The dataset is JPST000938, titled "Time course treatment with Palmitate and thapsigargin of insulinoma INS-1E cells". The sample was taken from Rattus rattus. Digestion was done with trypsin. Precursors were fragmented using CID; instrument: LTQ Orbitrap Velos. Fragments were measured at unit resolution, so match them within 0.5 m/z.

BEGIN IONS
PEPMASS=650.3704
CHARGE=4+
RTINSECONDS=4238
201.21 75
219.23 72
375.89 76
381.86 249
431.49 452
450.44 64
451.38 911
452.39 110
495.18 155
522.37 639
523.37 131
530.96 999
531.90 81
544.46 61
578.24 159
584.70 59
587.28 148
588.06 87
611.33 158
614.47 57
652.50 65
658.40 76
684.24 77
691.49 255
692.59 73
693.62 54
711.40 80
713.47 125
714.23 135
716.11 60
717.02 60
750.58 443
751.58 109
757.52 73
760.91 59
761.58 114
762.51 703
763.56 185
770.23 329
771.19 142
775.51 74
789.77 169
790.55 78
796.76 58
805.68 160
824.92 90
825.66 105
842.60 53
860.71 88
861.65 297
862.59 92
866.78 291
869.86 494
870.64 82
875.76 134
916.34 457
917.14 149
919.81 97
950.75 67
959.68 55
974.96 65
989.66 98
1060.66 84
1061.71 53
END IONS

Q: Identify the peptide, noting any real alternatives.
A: (+304.21)-SGELAVQALEQFATVVEAK(+304.21)
Estimated probability: 0.99
Not ruled out: none

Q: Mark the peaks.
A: [(451.38, "y1"), (522.37, "y2"), (750.58, "y4"), (375.89, "y4 2+"), (950.75, "y6"), (713.47, "y10 2+"), (770.23, "y11 2+"), (805.68, "y12 2+"), (869.86, "y13 2+"), (691.49, "b4"), (762.51, "b5"), (861.65, "b6"), (431.49, "b6 2+"), (989.66, "b7"), (1060.66, "b8"), (530.96, "b8 2+"), (587.28, "b9 2+"), (716.11, "b11 2+"), (789.77, "b12 2+"), (824.92, "b13 2+"), (875.76, "b14 2+"), (860.71, "y13-H2O 2+"), (866.78, "b14-H2O 2+"), (916.34, "b15-H2O 2+"), (578.24, "b3 or b9-H2O 2+"), (452.39, "y1 isotope"), (523.37, "y2 isotope"), (692.59, "b4 isotope"), (751.58, "y4 isotope"), (763.56, "b5 isotope"), (862.59, "b6 isotope"), (1061.71, "b8 isotope")]

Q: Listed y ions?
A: y1, y2, y4, y6, y10, y11, y12 and y13.